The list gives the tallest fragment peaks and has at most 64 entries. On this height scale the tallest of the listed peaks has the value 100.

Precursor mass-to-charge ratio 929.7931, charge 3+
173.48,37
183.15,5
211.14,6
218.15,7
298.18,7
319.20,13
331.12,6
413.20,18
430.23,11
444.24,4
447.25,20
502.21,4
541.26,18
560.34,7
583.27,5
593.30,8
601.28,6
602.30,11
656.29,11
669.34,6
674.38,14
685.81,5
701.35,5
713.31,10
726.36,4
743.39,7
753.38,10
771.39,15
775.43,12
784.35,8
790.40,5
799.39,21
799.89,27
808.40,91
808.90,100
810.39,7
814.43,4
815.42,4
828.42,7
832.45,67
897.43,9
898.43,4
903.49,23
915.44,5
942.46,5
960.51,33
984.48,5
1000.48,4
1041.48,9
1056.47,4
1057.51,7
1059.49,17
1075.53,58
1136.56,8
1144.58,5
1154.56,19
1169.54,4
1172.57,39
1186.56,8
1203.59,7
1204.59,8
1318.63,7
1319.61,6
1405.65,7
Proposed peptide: VGDSIEGLGSSGLPLSDQN(deam)GAGTNIQTAK [99%]
Formula: C115H191N33O47
Share of listed intensity explained: 85%
Bond coverage: 18 of 28
Organism: Schizosaccharomyces japonicus
Observed mass: 2786.357 Da
Residues whose order the peaks leave open: V1-E6, G7-L8, G9-S10, S11-G12, P14-L15, A28-K29
Peak annotations:
ion	m/z
int LP-CO	183.15
int LP	211.14
y2	218.15
int PLS	298.18
y3	319.20
int SDQ	331.12
int PLSD	413.20
y4-NH3	430.23
y4	447.25
int PLSDQ	541.26
y5	560.34
b6-H2O	583.27
y12-H2O++	593.30
b6	601.28
y12++	602.30
int PLSDQN(deam)	656.29
y6	674.38
a8	743.39
b8-H2O	753.38
b8	771.39
y7	775.43
y16-H2O++	799.39
y16-NH3++	799.89
y16++	808.40
y16++ iso1	808.90
b9-H2O	810.39
y8-NH3	815.42
y8	832.45
b10-H2O	897.43
y9	903.49
b10	915.44
y10	960.51
y21-NH3++	1000.48
b12-H2O	1041.48
b12	1059.49
y11	1075.53
a13	1144.58
b13-H2O	1154.56
b13	1172.57
y12-NH3	1186.56
y12	1203.59
y12 iso1	1204.59
y13	1318.63
y14	1405.65

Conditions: Species: Schizosaccharomyces japonicus. The study asks which proteins stably or transiently associate with the nuclear poly(A)-binding protein Pab2 in fission yeast Schizosaccharomyces japonicus, as part of work on Pab2's role in centromeric heterochromatin. Biotinylated proteins from a strain expressing Pab2-TurboID were compared with those from the untagged parental strain. Cells lysed in RIPA buffer; biotinylated proteins captured on streptavidin beads, trypsin-digested, desalted on SOLAµ plates; label-free nanoLC-MS/MS (Easy-nLC 1200, 60-min C18 gradient) on Orbitrap Fusion; MaxQuant search. Sample details: material: vegetative cells; genotype: Pab2-TurboID fusion; treatment: bait: Pab2-TurboID proximity labeling; extract: streptavidin enrichment of biotinylated proteins. Enzyme: trypsin. Mass spectrometer: Orbitrap Fusion. Fragmentation method: HCD.